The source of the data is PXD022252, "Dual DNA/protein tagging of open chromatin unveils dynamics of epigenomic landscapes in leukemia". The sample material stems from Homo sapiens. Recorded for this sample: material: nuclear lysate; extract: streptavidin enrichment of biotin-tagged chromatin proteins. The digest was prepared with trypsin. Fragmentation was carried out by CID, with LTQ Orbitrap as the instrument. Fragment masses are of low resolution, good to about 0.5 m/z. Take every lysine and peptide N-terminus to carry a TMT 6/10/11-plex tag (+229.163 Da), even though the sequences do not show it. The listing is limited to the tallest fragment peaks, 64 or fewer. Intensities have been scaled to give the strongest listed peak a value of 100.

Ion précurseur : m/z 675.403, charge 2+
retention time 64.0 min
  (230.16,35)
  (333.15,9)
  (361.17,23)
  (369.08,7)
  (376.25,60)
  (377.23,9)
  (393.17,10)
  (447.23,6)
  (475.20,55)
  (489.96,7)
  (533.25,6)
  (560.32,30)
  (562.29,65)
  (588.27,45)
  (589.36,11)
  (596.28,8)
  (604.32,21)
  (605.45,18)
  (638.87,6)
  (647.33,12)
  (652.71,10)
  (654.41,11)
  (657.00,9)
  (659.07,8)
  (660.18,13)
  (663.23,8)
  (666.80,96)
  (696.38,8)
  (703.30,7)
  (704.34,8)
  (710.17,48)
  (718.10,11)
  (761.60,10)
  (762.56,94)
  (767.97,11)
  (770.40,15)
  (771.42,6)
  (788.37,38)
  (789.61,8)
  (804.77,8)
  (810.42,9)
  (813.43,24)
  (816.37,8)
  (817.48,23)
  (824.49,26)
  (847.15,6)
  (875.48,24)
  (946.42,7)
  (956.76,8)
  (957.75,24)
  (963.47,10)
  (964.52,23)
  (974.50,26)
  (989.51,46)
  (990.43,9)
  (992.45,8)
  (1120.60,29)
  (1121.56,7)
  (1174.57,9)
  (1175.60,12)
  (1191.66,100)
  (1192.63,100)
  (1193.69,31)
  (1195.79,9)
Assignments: y1+ +K = 376.25, y2+ +W = 562.29, y4+ +SL = 762.56, y5+ +I = 875.48, y6+ +N = 989.51, b1+ +M = 361.17, b2+ +N = 475.20, b3+ +I = 588.27, b5+ +SL = 788.37, b6+ +W = 974.50, b5-H2O+ = 770.40, a1+ = 333.15, a2+ = 447.23, a3+ = 560.32, a4+ = 647.33, a6+ = 946.42, precursor-H2O++ = 666.80, y1+ iso1 = 377.23, b3+ iso1 = 589.36, y6+ iso1 = 990.43
Call: MNISLWK
Match probability: 90%
Elemental formula: C57[13C]8H106N12[15N]2O14S | Theoretical neutral mass: 1348.7943 Da | Intensity explained: 47% | Cleavages seen: 5 of 6 | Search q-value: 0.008 | Protein match: Probable JmjC domain-containing histone demethylation protein 2C (JMJD1C, Q15652) | Location: 2201-2207 | Measured neutral mass: 1348.791 Da | Stretches of unproven order: S4-L5